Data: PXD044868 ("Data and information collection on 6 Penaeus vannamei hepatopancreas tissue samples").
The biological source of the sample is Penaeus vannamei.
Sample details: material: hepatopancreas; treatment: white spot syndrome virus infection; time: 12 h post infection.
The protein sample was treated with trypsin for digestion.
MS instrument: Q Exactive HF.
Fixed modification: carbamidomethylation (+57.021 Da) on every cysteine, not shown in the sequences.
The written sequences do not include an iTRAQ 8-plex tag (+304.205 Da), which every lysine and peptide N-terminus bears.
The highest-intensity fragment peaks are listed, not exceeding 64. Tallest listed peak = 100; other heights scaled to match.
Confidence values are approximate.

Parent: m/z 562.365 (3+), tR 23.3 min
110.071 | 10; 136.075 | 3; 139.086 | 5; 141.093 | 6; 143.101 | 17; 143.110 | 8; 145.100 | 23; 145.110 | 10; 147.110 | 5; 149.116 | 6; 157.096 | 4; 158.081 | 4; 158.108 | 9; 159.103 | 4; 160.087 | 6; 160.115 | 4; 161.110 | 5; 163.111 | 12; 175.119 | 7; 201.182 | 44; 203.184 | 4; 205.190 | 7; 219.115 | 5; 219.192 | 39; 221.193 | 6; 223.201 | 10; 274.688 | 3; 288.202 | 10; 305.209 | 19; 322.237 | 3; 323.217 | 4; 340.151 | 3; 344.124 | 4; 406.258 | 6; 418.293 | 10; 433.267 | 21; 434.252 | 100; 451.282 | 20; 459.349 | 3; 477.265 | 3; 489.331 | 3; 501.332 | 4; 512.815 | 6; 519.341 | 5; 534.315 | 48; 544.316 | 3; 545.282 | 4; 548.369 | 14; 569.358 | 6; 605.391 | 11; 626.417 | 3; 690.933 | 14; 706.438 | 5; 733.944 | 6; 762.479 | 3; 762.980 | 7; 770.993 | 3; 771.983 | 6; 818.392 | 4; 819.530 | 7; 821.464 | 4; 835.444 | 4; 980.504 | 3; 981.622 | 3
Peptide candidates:
#1 ETGKLPK [70%]
Measured neutral mass: 1684.073 Da
Annotation: 548.369 y2, 274.688 y2++, 626.417 y6++, 434.252 b1, 512.815 b4++, 569.358 b5++, 406.258 a1